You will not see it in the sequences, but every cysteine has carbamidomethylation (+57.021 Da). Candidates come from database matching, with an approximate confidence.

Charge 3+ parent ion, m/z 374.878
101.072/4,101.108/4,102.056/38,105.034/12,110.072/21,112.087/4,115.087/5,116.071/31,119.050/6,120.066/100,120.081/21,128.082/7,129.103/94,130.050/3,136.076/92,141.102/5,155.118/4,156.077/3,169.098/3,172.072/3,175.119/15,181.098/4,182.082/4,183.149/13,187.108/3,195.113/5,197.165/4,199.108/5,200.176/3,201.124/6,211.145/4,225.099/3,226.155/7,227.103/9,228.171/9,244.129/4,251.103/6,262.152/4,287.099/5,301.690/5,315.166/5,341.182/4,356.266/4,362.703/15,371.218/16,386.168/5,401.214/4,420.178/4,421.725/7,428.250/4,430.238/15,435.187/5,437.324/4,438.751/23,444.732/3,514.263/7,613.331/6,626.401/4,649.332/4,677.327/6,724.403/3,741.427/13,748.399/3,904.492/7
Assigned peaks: 120.066: y(1) +T; 228.171: b(2) +KV; 356.266: b(3) +K; 626.401: b(6) +VGN; 741.427: b(7) +D; 371.218: b(7)++; 904.492: b(8) +Y; 102.056: y(1)-H2O; 201.124: y(2)-H2O; 211.145: b(2)-NH3; 437.324: b(4)-H2O; 724.403: b(7)-NH3; 362.703: b(7)-NH3++; 101.108: a(1); 200.176: a(2); 172.072: internal GN; 287.099: internal GND; 386.168: internal VGND; 136.076: imm Y
Plausible peptides:
1. KVKVGNDYVT | 0.99
Mods: none | Theoretical neutral mass: 1121.6081 Da | Explained intensity: 45% | Bonds covered: 6 of 9 | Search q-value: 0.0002 | Neutral mass: 1121.612 Da | Order not fixed by the main ion series: K1-V2, V4-N6

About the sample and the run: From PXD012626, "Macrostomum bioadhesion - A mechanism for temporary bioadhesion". Species sampled: Macrostomum lignano. The sample: strain: DV1; material: tail tissue; extract: deglycosylated. Protein digestion was performed with Lys-N. Instrument used: Q Exactive. Fragmentation used: HCD.